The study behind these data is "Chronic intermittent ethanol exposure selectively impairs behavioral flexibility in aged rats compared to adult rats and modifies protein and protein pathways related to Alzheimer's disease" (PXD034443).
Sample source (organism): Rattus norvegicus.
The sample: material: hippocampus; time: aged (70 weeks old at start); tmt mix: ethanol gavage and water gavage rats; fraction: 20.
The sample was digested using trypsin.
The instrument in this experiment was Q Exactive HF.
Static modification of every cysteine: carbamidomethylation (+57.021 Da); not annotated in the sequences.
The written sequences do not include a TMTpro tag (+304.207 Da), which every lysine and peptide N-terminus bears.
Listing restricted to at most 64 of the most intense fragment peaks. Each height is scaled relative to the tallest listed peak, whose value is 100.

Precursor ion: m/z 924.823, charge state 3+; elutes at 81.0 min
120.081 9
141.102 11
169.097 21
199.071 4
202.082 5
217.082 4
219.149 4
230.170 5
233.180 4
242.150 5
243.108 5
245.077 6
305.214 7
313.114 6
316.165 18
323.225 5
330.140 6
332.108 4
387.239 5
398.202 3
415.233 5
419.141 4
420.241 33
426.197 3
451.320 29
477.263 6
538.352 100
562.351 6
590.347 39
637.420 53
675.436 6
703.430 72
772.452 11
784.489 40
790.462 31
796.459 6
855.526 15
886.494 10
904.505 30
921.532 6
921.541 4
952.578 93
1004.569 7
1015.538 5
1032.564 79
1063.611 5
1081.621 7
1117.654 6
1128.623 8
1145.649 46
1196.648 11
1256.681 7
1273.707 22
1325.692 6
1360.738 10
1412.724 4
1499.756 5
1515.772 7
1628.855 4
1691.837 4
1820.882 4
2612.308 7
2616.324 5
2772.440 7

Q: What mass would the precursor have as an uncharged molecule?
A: Take the m/z, subtract 1.00728, multiply what remains by 3, and you get 2771.447 Da.

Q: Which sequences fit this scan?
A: {"N[Deamidated]GLLSNQLQSSEDEPAFVSK": "high"}

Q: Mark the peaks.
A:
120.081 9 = imm(F)
141.102 11 = int PA-CO
169.097 21 = int PA
199.071 4 = int SE-H2O
202.082 5 = int SN
217.082 4 = int SE
219.149 4 = ?
230.170 5 = ?
233.180 4 = ?
242.150 5 = int QL
243.108 5 = int NQ
245.077 6 = int ED
305.214 7 = cleaved tag
313.114 6 = ?
316.165 18 = int PAF
323.225 5 = ?
330.140 6 = int SNQ
332.108 4 = int SED
387.239 5 = ?
398.202 3 = ?
415.233 5 = int PAFV
419.141 4 = int SSED
420.241 33 = b1
426.197 3 = ?
451.320 29 = y1
477.263 6 = b2
538.352 100 = y2
562.351 6 = a3
590.347 39 = b3
637.420 53 = y3
675.436 6 = a4
703.430 72 = b4
772.452 11 = b5-H2O
784.489 40 = y4
790.462 31 = b5
796.459 6 = ?
855.526 15 = y5
886.494 10 = b6-H2O
904.505 30 = b6
921.532 6 = ?
921.541 4 = ?
952.578 93 = y6
1004.569 7 = a7
1015.538 5 = b7-NH3
1032.564 79 = b7
1063.611 5 = y7-H2O
1081.621 7 = y7
1117.654 6 = a8
1128.623 8 = b8-NH3
1145.649 46 = b8
1196.648 11 = y8
1256.681 7 = b9-NH3
1273.707 22 = b9
1325.692 6 = y9
1360.738 10 = b10
1412.724 4 = y10
1499.756 5 = y11
1515.772 7 = ?
1628.855 4 = ?
1691.837 4 = b13
1820.882 4 = b14
2612.308 7 = ?
2616.324 5 = ?
2772.440 7 = prec

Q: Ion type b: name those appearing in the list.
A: b1, b2, b3, b4, b5, b6, b7, b8, b9, b10, b13 and b14.